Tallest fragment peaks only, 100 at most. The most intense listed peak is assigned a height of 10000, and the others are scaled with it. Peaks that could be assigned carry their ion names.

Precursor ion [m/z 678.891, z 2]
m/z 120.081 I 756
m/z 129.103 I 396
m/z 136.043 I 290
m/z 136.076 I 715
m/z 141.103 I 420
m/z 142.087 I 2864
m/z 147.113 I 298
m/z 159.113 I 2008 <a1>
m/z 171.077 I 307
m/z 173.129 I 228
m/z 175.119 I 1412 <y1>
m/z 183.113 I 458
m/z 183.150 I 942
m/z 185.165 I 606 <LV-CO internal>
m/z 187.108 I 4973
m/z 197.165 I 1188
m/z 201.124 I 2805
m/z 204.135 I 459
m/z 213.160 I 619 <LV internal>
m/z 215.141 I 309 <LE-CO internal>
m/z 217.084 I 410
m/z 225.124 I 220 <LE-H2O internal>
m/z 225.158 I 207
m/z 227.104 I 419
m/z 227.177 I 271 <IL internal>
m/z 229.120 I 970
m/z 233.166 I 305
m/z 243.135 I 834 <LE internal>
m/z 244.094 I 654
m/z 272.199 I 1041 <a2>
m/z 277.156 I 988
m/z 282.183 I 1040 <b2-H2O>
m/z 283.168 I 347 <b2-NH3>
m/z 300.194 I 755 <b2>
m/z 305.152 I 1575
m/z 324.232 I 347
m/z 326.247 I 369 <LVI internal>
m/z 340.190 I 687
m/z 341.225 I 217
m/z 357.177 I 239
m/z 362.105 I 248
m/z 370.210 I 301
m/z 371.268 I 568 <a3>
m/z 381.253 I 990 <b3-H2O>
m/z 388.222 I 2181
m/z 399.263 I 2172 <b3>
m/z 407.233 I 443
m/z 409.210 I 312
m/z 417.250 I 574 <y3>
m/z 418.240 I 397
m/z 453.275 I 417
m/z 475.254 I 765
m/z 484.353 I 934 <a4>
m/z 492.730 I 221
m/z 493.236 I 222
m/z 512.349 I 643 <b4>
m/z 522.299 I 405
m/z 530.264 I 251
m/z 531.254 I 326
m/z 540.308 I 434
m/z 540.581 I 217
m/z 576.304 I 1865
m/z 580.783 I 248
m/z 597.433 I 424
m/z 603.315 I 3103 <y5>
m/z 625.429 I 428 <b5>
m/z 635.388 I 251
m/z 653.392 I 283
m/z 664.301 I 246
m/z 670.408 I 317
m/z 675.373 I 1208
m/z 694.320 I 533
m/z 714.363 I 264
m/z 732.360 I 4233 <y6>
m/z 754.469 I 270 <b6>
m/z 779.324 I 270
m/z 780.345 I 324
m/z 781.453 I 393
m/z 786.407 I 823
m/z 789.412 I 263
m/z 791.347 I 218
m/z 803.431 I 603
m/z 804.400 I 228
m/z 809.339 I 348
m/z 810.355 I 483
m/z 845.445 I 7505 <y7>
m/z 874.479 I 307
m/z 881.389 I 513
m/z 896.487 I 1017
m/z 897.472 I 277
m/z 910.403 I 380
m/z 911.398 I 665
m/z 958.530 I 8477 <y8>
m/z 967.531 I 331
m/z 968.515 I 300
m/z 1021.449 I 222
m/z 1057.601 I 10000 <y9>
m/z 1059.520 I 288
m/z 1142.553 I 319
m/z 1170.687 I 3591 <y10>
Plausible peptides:
1) K[Carboxymethyl]LVILEGELER - likely, 75%
2) something else - unlikely, 25%

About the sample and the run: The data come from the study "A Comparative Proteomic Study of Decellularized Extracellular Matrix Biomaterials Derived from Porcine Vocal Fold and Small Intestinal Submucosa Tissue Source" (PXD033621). Sample source (organism): Sus scrofa. Digested with trypsin. The data come from Orbitrap Fusion.